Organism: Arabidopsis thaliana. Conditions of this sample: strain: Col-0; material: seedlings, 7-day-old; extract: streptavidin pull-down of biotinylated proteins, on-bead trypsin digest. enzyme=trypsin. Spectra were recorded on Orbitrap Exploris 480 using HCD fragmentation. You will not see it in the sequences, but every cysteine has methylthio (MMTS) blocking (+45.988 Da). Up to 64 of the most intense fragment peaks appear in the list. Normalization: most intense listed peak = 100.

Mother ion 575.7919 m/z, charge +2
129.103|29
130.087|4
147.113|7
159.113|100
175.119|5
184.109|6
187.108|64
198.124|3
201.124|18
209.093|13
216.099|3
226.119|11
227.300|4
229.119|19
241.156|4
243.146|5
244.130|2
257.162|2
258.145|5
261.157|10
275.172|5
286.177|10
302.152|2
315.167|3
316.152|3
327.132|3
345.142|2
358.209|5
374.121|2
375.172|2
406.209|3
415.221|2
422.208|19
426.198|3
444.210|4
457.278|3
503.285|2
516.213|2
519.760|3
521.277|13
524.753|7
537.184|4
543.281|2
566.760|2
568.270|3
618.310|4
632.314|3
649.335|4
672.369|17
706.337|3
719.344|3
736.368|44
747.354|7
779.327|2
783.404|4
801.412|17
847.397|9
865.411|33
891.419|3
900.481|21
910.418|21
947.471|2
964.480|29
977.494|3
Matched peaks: {"147.11": "y1 +K", "275.17": "y2 +Q", "422.21": "y3 +M(ox)", "521.28": "y4 +V", "649.34": "y5 +Q", "736.37": "y6 +S", "865.41": "y7 +E", "964.48": "y8 +V", "187.11": "b2 +SV", "286.18": "b3 +V", "415.22": "b4 +E", "129.10": "y1-H2O", "130.09": "y1-NH3", "257.16": "y2-H2O", "258.15": "y2-NH3", "358.21": "y3-CH4SO", "457.28": "y4-CH4SO", "632.31": "y5-NH3", "672.37": "y6-CH4SO", "719.34": "y6-NH3", "801.41": "y7-CH4SO", "847.40": "y7-H2O", "900.48": "y8-CH4SO", "159.11": "a2", "201.12": "internal-VE-CO", "216.10": "internal-SQ", "229.12": "internal-VE", "315.17": "internal-SQV", "316.15": "internal-VES", "327.13": "internal-ESQ-H2O", "345.14": "internal-ESQ", "375.17": "internal-QVM(ox)", "444.21": "internal-VESQ"}
Top candidate: SVVESQVM(ox)QK
Chance of being right: 0.99
Not ruled out: none found
Mods: oxidation on M8; Molecular formula: C47H83N13O18S; Calculated mass: 1149.5700 Da; Matched intensity: 77%; Cleavages seen: 8 of 9; Order not fixed by the main ion series: S1-V2